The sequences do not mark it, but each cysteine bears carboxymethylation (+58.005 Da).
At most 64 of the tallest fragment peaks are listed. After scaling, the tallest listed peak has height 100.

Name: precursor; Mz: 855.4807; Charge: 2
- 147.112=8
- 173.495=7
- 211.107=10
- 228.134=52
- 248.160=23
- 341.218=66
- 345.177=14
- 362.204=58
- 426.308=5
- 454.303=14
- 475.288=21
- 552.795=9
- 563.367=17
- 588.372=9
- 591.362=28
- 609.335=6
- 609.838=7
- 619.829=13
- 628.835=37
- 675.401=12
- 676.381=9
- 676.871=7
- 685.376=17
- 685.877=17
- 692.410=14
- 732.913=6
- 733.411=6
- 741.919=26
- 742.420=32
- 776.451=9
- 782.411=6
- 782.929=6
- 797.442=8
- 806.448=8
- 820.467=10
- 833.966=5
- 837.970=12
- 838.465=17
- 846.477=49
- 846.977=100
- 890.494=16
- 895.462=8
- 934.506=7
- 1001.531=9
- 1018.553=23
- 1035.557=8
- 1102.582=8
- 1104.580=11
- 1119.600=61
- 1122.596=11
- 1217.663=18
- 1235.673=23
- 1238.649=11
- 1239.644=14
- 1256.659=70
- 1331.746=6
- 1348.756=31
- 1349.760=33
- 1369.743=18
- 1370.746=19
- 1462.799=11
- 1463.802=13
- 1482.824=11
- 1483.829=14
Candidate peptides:
1) VQLLHTQNTSLINTK | 99%
Modifications: none
Elemental formula: C74H128N22O24
Theoretical neutral mass: 1708.9472 Da
Precursor mass error: -0.2 ppm
Share of listed intensity explained: 84%
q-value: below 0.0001
Order not shown by the fragments: V1-Q2
Peak identities:
m/z 147.112: y1
m/z 211.107: b2-NH3
m/z 228.134: b2
m/z 248.160: y2
m/z 341.218: b3
m/z 345.177: y3-NH3
m/z 362.204: y3
m/z 426.308: a4
m/z 454.303: b4
m/z 475.288: y4
m/z 552.795: b10-H2O^2
m/z 563.367: a5
m/z 588.372: y5
m/z 591.362: b5
m/z 609.335: b11-H2O^2
m/z 609.838: b11-H2O^2 isotope
m/z 619.829: y11-H2O^2
m/z 628.835: y11^2
m/z 675.401: y6
m/z 685.376: y12^2
m/z 685.877: y12^2 isotope
m/z 692.410: b6
m/z 732.913: y13-H2O^2
m/z 733.411: y13-NH3^2
m/z 741.919: y13^2
m/z 742.420: y13^2 isotope
m/z 776.451: y7
m/z 820.467: b7
m/z 846.477: precursor-H2O^2
m/z 890.494: y8
m/z 934.506: b8
m/z 1001.531: y9-NH3
m/z 1018.553: y9
m/z 1035.557: b9
m/z 1102.582: y10-NH3
m/z 1104.580: b10-H2O
m/z 1119.600: y10
m/z 1122.596: b10
m/z 1217.663: b11-H2O
m/z 1235.673: b11
m/z 1238.649: y11-H2O
m/z 1239.644: y11-NH3
m/z 1256.659: y11
m/z 1348.756: b12
m/z 1349.760: b12 isotope
m/z 1369.743: y12
m/z 1370.746: y12 isotope
m/z 1462.799: b13
m/z 1463.802: b13 isotope
m/z 1482.824: y13
m/z 1483.829: y13 isotope

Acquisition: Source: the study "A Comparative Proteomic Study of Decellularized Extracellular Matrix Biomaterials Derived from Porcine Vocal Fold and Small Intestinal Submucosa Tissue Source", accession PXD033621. Sample organism: Sus scrofa. Sample details: material: vocal fold; treatment: decellularized. The protease here was trypsin. The instrument in this experiment was Orbitrap Fusion.